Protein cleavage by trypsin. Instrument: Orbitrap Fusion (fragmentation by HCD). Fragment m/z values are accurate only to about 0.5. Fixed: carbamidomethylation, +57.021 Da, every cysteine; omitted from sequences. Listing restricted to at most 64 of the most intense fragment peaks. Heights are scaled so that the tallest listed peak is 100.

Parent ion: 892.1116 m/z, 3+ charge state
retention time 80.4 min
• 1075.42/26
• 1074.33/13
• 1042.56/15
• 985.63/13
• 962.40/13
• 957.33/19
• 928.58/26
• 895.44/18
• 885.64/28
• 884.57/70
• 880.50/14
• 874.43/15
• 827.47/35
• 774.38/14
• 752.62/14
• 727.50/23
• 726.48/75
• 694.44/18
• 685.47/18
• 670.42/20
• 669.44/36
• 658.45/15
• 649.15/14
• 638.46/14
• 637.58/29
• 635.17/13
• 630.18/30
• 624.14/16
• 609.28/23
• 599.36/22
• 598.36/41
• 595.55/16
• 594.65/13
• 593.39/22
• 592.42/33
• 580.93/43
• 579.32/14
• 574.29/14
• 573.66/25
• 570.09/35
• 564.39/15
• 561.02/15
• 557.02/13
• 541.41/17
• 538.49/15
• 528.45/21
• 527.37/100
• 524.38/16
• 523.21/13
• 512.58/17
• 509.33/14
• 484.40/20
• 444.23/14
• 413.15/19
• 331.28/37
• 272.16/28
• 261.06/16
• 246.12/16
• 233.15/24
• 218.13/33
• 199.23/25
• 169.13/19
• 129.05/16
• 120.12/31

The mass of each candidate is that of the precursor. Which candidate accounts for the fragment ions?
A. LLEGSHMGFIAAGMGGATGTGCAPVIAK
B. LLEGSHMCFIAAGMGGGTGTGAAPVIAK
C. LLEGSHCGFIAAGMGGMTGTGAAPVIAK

B, LLEGSHMCFIAAGMGGGTGTGAAPVIAK. The number of matched b and y ions is 9 for A, 22 for B and 14 for C.

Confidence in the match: almost certain
Peaks accounted for: y2 +AK (218.13) | y3 +I (331.28) | y5 +PV (527.37) | y6 +A (598.36) | y7 +A (669.44) | y8 +G (726.48) | y9 +T (827.47) | y10 +G (884.57) | y11 +T (985.63) | y12 +G (1042.56) | y14++ +GG (579.32) | b9 (1075.42) | b9++ (538.49) | b11++ +IA (630.18) | b13++ +AG (694.44) | y5-H2O (509.33) | a2 (199.23) | imm. F (120.12) | y5 M+1 (528.45) | y7 M+1 (670.42) | y8 M+1 (727.50) | y10 M+1 (885.64)